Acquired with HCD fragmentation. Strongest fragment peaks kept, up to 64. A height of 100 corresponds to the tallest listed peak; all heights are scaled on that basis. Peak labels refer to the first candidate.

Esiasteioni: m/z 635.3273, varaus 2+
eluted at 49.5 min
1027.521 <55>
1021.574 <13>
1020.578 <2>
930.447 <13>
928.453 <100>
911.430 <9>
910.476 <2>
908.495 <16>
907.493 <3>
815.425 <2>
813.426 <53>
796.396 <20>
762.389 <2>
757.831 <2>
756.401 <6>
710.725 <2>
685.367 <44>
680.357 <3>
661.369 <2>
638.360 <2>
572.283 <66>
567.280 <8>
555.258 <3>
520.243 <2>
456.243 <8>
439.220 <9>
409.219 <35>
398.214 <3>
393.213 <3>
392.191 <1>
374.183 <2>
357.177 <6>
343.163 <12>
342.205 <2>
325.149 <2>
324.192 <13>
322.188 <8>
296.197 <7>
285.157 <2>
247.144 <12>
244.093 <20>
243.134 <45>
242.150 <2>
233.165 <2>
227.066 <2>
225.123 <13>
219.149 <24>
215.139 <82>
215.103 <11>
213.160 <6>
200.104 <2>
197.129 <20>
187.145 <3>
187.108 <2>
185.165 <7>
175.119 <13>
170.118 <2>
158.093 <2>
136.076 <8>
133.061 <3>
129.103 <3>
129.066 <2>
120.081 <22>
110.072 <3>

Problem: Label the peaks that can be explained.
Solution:
175.119: y(1)
322.188: y(2)
409.219: y(3)
572.283: y(4)
685.367: y(5)
813.426: y(6)
928.453: y(7)
1027.521: y(8)
243.134: b(2)
342.205: b(3)
158.093: y(1)-NH3
392.191: y(3)-NH3
555.258: y(4)-NH3
796.396: y(6)-NH3
398.214: y(6)-H2O++
911.430: y(7)-NH3
225.123: b(2)-H2O
324.192: b(3)-H2O
439.220: b(4)-H2O
567.280: b(5)-H2O
680.357: b(6)-H2O
215.139: a(2)
185.165: internal LV-CO
187.108: internal VD-CO
213.160: internal LV
215.103: internal VD
242.150: internal QL
244.093: internal DQ
343.163: internal VDQ
357.177: internal DQL
456.243: internal LVDQ
520.243: internal DQLY
120.081: immonium F
136.076: immonium Y

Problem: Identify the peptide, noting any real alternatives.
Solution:
  ELVDQLYSFR (99%)

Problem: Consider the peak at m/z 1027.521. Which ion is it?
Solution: That peak, m/z 1027.521, is y(8): the last 8 residues (VDQLYSFR), charge 1+.

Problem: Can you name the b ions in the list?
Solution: b2 and b3.